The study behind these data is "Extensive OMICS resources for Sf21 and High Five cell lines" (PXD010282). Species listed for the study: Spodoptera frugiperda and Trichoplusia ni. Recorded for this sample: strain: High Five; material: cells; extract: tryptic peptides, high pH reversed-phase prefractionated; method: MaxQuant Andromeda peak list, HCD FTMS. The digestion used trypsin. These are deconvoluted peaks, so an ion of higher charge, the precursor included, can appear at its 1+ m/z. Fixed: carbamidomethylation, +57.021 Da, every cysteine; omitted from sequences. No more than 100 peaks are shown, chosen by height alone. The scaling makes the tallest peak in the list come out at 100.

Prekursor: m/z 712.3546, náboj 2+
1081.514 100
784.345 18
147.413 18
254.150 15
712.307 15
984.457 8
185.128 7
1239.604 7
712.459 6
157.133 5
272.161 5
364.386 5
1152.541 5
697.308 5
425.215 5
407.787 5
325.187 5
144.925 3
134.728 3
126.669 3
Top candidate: ALSAPSLSSSSSSSR
Confidence: good
PTMs: none
Monoisotopic mass: 1422.6951 Da
Matched intensity: 72%
Backbone bonds with an ion: 6 of 14
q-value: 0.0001
Organism: Trichoplusia ni
Neutral mass: 1422.695 Da
Residues whose order the peaks leave open: A1-L2, S6-L7, S9-R15
Assignments: 157.133 a2, 185.128 b2, 254.150 b3-H2O, 272.161 b3, 325.187 b4-H2O, 697.308 y7, 784.345 y8, 984.457 y10, 1081.514 y11, 1152.541 y12